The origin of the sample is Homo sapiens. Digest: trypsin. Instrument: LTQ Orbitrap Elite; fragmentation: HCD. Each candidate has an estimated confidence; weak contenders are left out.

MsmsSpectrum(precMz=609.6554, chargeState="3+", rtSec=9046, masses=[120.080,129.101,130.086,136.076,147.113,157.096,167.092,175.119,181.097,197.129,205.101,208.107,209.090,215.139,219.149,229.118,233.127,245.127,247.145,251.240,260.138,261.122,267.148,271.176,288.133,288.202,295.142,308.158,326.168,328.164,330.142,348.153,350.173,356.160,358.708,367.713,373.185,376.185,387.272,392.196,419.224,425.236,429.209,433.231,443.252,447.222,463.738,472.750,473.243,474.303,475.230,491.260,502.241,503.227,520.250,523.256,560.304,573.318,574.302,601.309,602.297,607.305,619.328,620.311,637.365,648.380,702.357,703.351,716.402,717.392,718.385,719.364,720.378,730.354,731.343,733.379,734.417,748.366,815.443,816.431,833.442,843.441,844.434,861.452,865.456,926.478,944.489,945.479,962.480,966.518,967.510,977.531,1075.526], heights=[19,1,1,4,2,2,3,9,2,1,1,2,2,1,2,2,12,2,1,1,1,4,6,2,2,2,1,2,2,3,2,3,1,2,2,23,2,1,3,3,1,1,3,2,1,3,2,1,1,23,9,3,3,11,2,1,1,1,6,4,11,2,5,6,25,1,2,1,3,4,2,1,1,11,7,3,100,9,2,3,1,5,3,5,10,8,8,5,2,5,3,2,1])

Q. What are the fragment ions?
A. 120.080 = imm(F); 136.076 = imm(Y); 175.119 = y1; 197.129 = int. LT-H2O; 208.107 = b2-H2O; 209.090 = b2-NH3; 215.139 = int. LT; 219.149 = int. FV-CO; 229.118 = int. VE; 233.127 = int. PY-CO; 245.127 = int. PF; 247.145 = int. FV; 261.122 = int. PY; 267.148 = int. FF-CO; 271.176 = y2-NH3; 288.202 = y2; 295.142 = int. FF; 330.142 = int. PYS-H2O; 348.153 = int. PYS; 350.173 = int. YSV; 356.160 = b3-NH3; 358.708 = y6-H2O++; 367.713 = y6++; 373.185 = b3; 376.185 = int. FVE; 387.272 = y3; 392.196 = int. PFF; 433.231 = y7++; 443.252 = int. VELT; 447.222 = int. PYSV; 474.303 = y4; 502.241 = b4-H2O; 503.227 = b4-NH3; 520.250 = b4; 523.256 = int. FFVE; 560.304 = int. PYSVI; 601.309 = b5-H2O; 602.297 = b5-NH3; 619.328 = b5; 620.311 = int. PFFVE; 637.365 = y5; 716.402 = y6-H2O; 717.392 = y6-NH3; 719.364 = y12-NH3++; 730.354 = b6-H2O; 731.343 = b6-NH3; 734.417 = y6; 748.366 = b6; 843.441 = b7-H2O; 844.434 = b7-NH3; 861.452 = b7; 865.456 = y7; 944.489 = b8-H2O; 945.479 = b8-NH3; 962.480 = b8; 966.518 = y8; 1075.526 = b9-H2O

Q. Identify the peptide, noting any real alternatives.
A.
- QPFFVELTMPYSVIR - confident

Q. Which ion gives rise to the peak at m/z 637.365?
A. What appears at m/z 637.365 is y5, namely the last 5 residues (YSVIR), charge 1+.

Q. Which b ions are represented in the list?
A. b3, b4, b5, b6, b7 and b8.

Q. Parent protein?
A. Pregnancy zone protein (PZP, P20742), residues 796 to 810; the same sequence is also encoded elsewhere (other genes: 2).